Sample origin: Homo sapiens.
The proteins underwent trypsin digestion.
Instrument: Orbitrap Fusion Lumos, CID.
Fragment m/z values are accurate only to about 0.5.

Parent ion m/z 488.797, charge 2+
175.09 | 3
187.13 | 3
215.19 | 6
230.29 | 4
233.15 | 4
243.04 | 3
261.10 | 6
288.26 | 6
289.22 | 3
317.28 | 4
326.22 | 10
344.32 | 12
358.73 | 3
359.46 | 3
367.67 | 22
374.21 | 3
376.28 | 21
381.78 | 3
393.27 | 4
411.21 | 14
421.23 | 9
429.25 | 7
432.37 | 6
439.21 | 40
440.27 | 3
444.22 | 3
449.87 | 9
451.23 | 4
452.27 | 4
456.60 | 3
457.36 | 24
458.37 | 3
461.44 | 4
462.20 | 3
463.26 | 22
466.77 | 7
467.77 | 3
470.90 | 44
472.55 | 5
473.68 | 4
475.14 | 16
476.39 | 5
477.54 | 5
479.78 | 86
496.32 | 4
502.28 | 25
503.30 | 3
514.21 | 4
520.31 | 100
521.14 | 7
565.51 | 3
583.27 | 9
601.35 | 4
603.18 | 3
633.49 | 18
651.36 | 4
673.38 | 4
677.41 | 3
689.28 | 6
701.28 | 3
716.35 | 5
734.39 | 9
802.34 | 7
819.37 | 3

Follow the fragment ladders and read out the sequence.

Since the precursor at m/z 488.797 has charge 2+, its neutral mass is 975.579 Da.

y ions: C-terminus first, starting mass water plus a proton (19.018):
y1 376.28: +357.26 = K(+229.16)
y2 463.26: +86.98 = S
y3 520.31: +57.05 = G
y4 633.49: +113.18 = L/I
y5 734.39: +100.90 = T
From the final y ion to the full peptide (MH+): 242.20 = a gap consistent with E + L/I, or N + Q

b-ion ladder, read starting at the N-terminus, from a single proton (1.007):
b2 243.04: +242.03 = a gap consistent with E + L/I, or N + Q
b3 344.32: +101.28 = T
b4 457.36: +113.04 = L/I
b5 514.21: +56.85 = G
b6 601.35: +87.14 = S
The gap from the last b ion to the whole peptide (MH+, less water) is 357.23, which corresponds to K(+229.16)

Sequence with mass gaps: (242.03 Da)TLGSK[TMT6plex]. L stands for leucine or isoleucine, which have the same mass.

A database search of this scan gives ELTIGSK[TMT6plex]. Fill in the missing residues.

EL weighs 242.127, for the gap of 242.03.
The whole peptide comes to 975.580 Da, against 975.579 measured.

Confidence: secure, 98%
What each peak is:
| m/z | ion |
|---|---|
| 520.31 | y3 |
| 479.78 | prec-H2O(2+) |
| 439.21 | b4-H2O |
| 502.28 | y3-H2O |
| 457.36 | b4 |
| 367.67 | y5(2+) |
| 463.26 | y2 |
| 376.28 | y1 |
| 633.49 | y4 |
| 344.32 | b3 |
| 326.22 | b3-H2O |
| 734.39 | y5 |
| 583.27 | b6-H2O |
| 521.14 | y3 M+1 |
| 215.19 | a2 |
| 601.35 | b6 |
| 496.32 | b5-H2O |
| 514.21 | b5 |
| 458.37 | b4 M+1 |
| 440.27 | b4-H2O M+1 |
| 243.04 | b2 |